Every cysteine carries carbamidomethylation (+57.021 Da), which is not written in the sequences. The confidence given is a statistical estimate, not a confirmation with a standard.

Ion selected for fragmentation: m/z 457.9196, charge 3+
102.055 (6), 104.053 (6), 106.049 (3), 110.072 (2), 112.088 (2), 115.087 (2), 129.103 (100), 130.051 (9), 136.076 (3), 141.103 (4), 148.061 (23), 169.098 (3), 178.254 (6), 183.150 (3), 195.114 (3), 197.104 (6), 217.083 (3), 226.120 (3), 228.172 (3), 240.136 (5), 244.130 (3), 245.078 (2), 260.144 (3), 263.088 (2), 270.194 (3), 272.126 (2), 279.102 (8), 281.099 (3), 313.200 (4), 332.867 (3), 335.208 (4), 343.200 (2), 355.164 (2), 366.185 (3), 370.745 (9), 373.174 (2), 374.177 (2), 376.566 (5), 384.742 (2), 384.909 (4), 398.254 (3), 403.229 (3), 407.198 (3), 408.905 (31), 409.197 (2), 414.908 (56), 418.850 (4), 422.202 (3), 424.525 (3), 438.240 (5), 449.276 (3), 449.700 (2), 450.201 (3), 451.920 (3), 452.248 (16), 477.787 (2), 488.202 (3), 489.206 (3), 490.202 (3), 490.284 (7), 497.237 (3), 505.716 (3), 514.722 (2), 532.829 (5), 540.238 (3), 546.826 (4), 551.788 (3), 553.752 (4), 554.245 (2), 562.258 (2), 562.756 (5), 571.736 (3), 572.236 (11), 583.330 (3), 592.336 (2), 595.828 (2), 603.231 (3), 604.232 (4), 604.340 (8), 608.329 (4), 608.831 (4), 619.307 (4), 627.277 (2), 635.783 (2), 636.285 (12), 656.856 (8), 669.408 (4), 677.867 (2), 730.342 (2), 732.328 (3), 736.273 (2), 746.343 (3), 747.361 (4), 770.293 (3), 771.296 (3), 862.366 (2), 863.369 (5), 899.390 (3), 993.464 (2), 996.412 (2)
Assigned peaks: 148.061 is y1, 263.088 is y2, 619.307 is y5, 747.361 is y6, 551.788 is y9²⁺, 608.329 is y10²⁺, 270.194 is b2, 398.254 is b3, 313.200 is b5²⁺, 130.051 is y1-H2O, 245.078 is y2-H2O, 730.342 is y6-NH3, 490.284 is b8-NH3²⁺, 546.826 is b9-NH3²⁺, 604.340 is b10-NH3²⁺, 451.920 is precursor-H2O³⁺, 452.248 is precursor-NH3³⁺, 102.055 is imm(E), 112.088 is imm(R-NH3), 608.831 is y10²⁺ isotope
Proposed sequence: RLQARQSRLDE - firm
Modifications: none
Elemental formula: C55H98N22O19
Calculated mass: 1370.7379 Da
From protein: Surfeit locus protein 6 (SURF6, O75683)
Location: 242-252
Species: Homo sapiens
Precursor neutral mass: 1370.737 Da
Order not fixed by the main ion series: A4-R5, S7-L9

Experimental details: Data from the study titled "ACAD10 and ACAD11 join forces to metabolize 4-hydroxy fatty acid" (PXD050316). The sample was obtained from Homo sapiens. The sample: material: cell lysate affinity pull-down; extract: anti-HA pull-down. The digestion used Glu-C. How were the spectra acquired? On Orbitrap Fusion Lumos, using HCD.